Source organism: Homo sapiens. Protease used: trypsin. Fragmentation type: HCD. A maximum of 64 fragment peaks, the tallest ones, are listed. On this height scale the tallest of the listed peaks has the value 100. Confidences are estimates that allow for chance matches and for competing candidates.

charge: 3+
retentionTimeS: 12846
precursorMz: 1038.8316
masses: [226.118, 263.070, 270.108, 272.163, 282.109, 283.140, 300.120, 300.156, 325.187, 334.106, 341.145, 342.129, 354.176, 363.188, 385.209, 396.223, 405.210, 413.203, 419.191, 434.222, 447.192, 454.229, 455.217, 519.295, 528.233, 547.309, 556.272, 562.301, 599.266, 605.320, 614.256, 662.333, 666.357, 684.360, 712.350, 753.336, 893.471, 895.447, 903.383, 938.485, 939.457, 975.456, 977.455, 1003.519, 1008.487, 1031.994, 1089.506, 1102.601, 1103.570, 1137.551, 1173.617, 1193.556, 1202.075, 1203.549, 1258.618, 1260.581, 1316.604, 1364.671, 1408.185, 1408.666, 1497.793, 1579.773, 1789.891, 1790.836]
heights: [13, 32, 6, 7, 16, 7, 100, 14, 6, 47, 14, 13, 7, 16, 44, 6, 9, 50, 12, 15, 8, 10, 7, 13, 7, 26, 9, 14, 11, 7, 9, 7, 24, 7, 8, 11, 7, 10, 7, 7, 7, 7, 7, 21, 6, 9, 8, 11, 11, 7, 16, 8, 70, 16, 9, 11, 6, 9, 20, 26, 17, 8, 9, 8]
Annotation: 363.19 (y3); 434.22 (y4); 547.31 (y5); 662.33 (y6); 977.46 (y8); 1260.58 (y11); 1789.89 (y15); 895.45 (y15(2+)); 975.46 (y16(2+)); 1031.99 (y17(2+)); 1089.51 (y18(2+)); 1202.08 (y20(2+)); 1258.62 (y21(2+)); 1408.19 (y24(2+)); 300.16 (b3); 599.27 (b6); 712.35 (b7); 1193.56 (y20-NH3(2+)); 272.16 (a3); 684.36 (a7); 282.11 (int(PSD-H2O)); 300.12 (int(PSD)); 341.15 (int(PQD)); 413.20 (int(LPSD)); 454.23 (int(DLPQ)); 614.26 (int(PQDLC(cam)))
First choice: DALPSDLPQDLC(cam)PLYRPGEWEDLASEK (prob. 0.99)
Modifications: carbamidomethylation on C12 | Molecular formula: C137H208N34O47S | Calculated monoisotopic mass: 3113.4652 Da | Error: +2.5 ppm | Share of listed intensity explained: 49% | Protein match: Nuclear receptor coactivator 7 (NCOA7, Q8NI08) | Measured neutral mass: 3113.473 Da